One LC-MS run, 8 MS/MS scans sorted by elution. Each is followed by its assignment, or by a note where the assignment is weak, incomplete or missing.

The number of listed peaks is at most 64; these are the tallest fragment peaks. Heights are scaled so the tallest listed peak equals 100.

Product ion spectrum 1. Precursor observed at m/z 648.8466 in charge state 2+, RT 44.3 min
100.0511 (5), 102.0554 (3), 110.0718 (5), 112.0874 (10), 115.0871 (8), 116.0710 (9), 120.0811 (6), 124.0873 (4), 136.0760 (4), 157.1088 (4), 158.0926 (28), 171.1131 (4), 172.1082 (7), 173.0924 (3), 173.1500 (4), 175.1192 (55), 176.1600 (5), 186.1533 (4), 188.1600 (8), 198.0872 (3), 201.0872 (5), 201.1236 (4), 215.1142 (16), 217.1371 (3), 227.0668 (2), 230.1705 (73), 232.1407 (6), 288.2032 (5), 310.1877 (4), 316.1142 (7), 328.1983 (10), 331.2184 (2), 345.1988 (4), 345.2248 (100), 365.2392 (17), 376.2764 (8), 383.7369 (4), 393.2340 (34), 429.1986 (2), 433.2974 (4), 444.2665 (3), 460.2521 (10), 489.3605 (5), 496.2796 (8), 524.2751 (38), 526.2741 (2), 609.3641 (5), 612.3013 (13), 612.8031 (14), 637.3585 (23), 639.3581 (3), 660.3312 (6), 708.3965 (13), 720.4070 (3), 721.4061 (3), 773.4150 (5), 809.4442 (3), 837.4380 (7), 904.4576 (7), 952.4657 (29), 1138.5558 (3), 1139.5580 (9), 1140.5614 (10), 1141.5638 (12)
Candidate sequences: {"[TMT6plex]-YMIAEDLGR": "confident, 99%"}
From protein: Titin (Ttn, A2ASS6)
Organism: Mus musculus
Precursor neutral mass: 1295.679 Da
Order taken from the database: none
Peak labels: y1 175.1192, y2 232.1407, y3 345.2248, y4 460.2521, y6 660.3312, y7 773.4150, y8 904.4576, b1 393.2340, b2 524.2751, b3 637.3585, b4 708.3965, b5 837.4380, b6 952.4657, y1-H2O 157.1088, y1-NH3 158.0926, y2-NH3 215.1142, y3-NH3 328.1983, a1 365.2392, a2 496.2796, a3 609.3641, a5 809.4442, LG internal 171.1131, AE-CO internal 173.0924, AE internal 201.0872, AED internal 316.1142, IAED internal 429.1986, Imm-E 102.0554, Imm-R-NH3 112.0874, Imm-Y 136.0760, cleaved tag 230.1705

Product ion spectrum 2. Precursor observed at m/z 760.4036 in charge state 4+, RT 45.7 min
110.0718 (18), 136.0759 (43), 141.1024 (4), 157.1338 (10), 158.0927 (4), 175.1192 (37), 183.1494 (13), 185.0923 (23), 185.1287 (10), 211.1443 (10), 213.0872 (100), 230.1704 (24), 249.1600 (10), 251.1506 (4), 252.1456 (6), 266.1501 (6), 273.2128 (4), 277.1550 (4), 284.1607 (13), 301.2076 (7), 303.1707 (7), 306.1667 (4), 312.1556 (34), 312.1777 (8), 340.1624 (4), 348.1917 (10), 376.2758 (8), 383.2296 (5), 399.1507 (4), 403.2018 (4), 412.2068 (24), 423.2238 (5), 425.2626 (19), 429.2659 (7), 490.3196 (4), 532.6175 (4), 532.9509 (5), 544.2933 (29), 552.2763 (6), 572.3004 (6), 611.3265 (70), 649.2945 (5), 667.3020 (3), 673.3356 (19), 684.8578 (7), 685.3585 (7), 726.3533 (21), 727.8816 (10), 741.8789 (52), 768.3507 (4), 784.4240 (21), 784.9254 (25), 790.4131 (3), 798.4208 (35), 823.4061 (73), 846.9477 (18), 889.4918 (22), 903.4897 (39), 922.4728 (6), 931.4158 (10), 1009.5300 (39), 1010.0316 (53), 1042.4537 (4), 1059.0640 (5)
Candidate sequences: {"[TMT6plex]-AQDELSNRPQNLPLPDVVPDGELHR": "confident, 99%"}
From protein: Ubiquitin-conjugating enzyme E2 J2 (Ube2j2, Q6P073)
Organism: Mus musculus
Precursor neutral mass: 3037.585 Da
Order taken from the database: L5-R8, P9-Q10, P15-D16, G21-E22
Peak labels: y1 175.1192, y2 312.1777, y3 425.2626, y5 611.3265, y5++ 306.1667, y6 726.3533, y7 823.4061, y7++ 412.2068, y8 922.4728, b1 301.2076, b2 429.2659, b3 544.2933, b4 673.3356, b8++ 572.3004, b10++ 684.8578, b11++ 741.8789, b12++ 798.4208, b13++ 846.9477, b14++ 903.4897, b16++ 1009.5300, b17++ 1059.0640, y1-NH3 158.0927, y7-H2O++ 403.2018, a1 273.2128, LP-CO internal 183.1494, PD-CO internal 185.0923, LP internal 211.1443, PD internal 213.0872, LH internal 251.1506, PDV internal 312.1556, PQN internal 340.1624, PDGE internal 399.1507, PLPD internal 423.2238, PDGELH internal 649.2945, Imm-H 110.0718, cleaved tag 230.1704, b10++ iso1 685.3585, b16++ iso1 1010.0316

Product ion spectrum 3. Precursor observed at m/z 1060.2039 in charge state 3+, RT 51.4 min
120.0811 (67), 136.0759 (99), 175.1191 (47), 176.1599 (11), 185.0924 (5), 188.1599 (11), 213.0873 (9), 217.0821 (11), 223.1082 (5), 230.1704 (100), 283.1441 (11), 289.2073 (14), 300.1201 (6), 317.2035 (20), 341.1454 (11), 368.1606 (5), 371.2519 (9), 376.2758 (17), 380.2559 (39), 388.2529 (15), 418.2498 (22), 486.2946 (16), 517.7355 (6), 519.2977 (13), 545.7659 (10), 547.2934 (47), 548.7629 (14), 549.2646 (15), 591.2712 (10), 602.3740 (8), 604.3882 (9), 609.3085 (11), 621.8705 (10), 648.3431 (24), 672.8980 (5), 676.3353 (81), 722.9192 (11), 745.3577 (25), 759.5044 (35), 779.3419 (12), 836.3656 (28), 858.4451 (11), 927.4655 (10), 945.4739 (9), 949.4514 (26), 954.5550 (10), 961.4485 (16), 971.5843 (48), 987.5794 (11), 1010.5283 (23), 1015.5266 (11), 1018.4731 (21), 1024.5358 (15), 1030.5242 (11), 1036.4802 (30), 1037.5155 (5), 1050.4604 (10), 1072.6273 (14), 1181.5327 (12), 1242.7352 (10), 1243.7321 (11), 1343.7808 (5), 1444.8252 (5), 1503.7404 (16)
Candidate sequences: not identified
Precursor neutral mass: 3177.590 Da

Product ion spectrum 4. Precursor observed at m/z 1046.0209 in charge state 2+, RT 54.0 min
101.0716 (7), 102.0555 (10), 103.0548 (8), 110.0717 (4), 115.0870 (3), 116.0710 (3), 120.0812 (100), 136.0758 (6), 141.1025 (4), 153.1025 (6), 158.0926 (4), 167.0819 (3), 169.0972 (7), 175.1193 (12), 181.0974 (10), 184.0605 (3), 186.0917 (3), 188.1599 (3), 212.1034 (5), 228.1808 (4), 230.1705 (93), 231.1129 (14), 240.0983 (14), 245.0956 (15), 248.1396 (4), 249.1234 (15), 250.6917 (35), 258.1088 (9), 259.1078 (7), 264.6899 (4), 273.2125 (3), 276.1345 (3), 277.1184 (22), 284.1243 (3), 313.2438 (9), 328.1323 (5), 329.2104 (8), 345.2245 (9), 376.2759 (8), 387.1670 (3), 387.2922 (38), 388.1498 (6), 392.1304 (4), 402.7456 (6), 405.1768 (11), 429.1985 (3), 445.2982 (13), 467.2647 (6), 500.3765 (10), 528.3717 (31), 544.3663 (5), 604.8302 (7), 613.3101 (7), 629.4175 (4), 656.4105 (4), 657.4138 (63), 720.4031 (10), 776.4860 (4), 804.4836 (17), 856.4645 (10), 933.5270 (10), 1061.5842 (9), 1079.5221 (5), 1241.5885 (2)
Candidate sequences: not identified
Precursor neutral mass: 2090.027 Da

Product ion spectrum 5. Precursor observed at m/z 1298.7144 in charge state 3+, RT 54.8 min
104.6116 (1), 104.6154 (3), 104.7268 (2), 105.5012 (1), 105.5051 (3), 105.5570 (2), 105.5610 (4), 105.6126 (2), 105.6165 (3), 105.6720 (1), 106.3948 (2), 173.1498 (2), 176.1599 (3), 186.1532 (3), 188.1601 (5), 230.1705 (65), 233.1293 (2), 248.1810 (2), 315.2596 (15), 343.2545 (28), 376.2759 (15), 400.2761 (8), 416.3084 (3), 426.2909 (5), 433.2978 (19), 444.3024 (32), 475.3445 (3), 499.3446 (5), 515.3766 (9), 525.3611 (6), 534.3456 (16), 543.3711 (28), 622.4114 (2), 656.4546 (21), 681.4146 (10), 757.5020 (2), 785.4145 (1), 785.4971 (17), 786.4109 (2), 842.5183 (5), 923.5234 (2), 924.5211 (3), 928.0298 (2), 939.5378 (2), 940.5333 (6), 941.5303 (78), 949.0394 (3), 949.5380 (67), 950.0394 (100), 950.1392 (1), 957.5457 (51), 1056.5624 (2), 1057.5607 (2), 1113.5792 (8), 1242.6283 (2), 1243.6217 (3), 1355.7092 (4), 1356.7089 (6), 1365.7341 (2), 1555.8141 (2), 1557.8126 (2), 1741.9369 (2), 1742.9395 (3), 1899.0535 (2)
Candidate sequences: no peptide assigned
Precursor neutral mass: 3893.121 Da

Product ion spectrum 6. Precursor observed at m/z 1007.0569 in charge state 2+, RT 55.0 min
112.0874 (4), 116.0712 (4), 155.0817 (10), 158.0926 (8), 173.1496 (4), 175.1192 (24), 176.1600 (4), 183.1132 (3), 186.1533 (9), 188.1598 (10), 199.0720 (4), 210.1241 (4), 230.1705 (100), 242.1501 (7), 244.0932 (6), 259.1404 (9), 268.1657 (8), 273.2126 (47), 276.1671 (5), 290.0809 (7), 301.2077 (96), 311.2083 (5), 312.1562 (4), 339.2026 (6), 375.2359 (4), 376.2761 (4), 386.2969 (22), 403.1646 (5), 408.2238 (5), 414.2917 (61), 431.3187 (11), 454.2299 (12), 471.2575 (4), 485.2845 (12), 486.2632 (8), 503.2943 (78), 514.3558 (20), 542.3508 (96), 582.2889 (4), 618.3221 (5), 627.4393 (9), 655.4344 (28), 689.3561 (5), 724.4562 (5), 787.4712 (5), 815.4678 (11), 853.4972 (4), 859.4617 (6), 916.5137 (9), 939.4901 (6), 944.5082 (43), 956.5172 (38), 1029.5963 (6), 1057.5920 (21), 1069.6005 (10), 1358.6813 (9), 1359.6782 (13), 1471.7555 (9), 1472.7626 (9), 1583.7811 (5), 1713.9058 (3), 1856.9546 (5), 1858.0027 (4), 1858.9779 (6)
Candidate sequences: {"[TMT6plex]-ALQIC[Carbamidomethyl]ELPGLADQVTR": "confident, 99%"}
From protein: Mitochondrial antiviral-signaling protein (Mavs, Q8VCF0)
Organism: Mus musculus
Precursor neutral mass: 2012.099 Da
Order taken from the database: G9-L10
Peak labels: y1 175.1192, y2 276.1671, y3 375.2359, y4 503.2943, y5 618.3221, y6 689.3561, y8 859.4617, y9 956.5172, y10 1069.6005, y12 1358.6813, y13 1471.7555, b1 301.2077, b2 414.2917, b3 542.3508, b4 655.4344, b5 815.4678, b6 944.5082, b7 1057.5920, y1-NH3 158.0926, y2-NH3 259.1404, y4-H2O 485.2845, y4-NH3 486.2632, y9-NH3 939.4901, a1 273.2126, a2 386.2969, a3 514.3558, a4 627.4393, a5 787.4712, a6 916.5137, a7 1029.5963, PG internal 155.0817, LQ internal 242.1501, DQ internal 244.0932, LPG internal 268.1657, C[Carbamidomethyl]E internal 290.0809, PGLA internal 339.2026, IC[Carbamidomethyl]E internal 403.1646, PGLAD internal 454.2299, PGLADQ internal 582.2889, Imm-R-NH3 112.0874, cleaved tag 230.1705, y12 iso1 1359.6782, y13 iso1 1472.7626

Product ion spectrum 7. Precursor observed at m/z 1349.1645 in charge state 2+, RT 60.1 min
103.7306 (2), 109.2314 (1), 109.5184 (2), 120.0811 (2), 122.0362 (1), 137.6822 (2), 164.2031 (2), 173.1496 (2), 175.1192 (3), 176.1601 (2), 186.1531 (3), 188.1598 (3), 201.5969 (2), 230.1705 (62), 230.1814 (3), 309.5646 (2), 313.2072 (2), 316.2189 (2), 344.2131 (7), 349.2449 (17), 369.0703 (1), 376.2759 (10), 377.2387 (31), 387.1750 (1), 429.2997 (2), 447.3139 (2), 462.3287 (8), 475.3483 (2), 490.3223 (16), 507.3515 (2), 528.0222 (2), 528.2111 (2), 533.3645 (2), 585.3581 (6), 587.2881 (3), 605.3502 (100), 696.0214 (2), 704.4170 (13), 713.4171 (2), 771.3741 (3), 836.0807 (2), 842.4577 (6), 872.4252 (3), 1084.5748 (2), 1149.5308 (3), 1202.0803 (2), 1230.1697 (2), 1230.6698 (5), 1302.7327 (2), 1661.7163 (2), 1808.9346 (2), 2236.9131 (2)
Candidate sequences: {"[TMT6plex]-FIDVPTLC[Carbamidomethyl]EMLNYTPSPSNNR": "fairly confident, 90%"}
From protein: Mannose-6-phosphate isomerase (Mpi, Q924M7)
Organism: Mus musculus
Precursor neutral mass: 2696.314 Da
Order taken from the database: P5-L11, N12-Y13, P15-S16, P17-N20
Peak labels: y1 175.1192, y5 587.2881, y7 771.3741, y8 872.4252, y10 1149.5308, b1 377.2387, b2 490.3223, b3 605.3502, b4 704.4170, a1 349.2449, a2 462.3287, Imm-F 120.0811, cleaved tag 230.1705

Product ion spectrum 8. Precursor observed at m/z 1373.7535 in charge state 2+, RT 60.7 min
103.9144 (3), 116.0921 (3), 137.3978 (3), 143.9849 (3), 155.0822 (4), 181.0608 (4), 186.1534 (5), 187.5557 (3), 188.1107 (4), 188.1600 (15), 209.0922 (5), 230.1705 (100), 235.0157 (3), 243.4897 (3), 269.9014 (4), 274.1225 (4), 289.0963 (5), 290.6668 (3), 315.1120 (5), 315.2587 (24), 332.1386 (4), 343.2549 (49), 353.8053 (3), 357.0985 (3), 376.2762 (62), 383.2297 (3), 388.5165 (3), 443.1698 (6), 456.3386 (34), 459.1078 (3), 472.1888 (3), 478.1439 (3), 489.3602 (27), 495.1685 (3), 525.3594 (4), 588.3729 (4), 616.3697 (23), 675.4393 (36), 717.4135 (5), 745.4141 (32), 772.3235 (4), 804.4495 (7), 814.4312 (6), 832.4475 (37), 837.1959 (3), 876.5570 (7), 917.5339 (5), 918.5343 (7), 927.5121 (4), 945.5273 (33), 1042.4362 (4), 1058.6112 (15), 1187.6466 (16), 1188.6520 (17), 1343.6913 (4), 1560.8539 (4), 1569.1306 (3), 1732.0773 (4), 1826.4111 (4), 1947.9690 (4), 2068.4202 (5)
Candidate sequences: {"[TMT6plex]-LLC[Carbamidomethyl]ESLLEPGC[Carbamidomethyl]QLESLWIK[TMT6plex]": "confident, 99%"}
From protein: Ribonuclease inhibitor (Rnh1, Q91VI7)
Organism: Mus musculus
Precursor neutral mass: 2745.492 Da
Order taken from the database: P9-L16
Peak labels: y1 376.2762, y2 489.3602, y3 675.4393, b1 343.2549, b2 456.3386, b3 616.3697, b4 745.4141, b5 832.4475, b6 945.5273, b7 1058.6112, b8 1187.6466, b5-H2O 814.4312, b6-H2O 927.5121, a1 315.2587, a3 588.3729, a4 717.4135, a5 804.4495, a6 917.5339, PG internal 155.0822, LC[Carbamidomethyl] internal 274.1225, C[Carbamidomethyl]Q internal 289.0963, PGC[Carbamidomethyl] internal 315.1120, PGC[Carbamidomethyl]Q internal 443.1698, cleaved tag 230.1705, b8 iso1 1188.6520

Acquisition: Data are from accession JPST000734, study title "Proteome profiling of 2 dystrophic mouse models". The sample comes from Mus musculus. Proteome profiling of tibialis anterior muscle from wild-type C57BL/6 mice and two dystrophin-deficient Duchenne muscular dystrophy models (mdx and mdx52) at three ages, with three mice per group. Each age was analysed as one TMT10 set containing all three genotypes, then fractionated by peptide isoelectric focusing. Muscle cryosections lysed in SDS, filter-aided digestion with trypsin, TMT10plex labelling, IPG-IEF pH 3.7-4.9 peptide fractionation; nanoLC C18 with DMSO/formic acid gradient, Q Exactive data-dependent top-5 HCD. The sample: strain: C57BL/6 background; material: tibialis anterior muscle; health: mixed: healthy and Duchenne muscular dystrophy models; time: 80 weeks of age; multiplexed genotypes: wild type, mdx, mdx52 (3 mice each); fraction: IEF fraction 38. The proteins underwent trypsin digestion. Acquisition details: instrument Q Exactive, fragmentation HCD.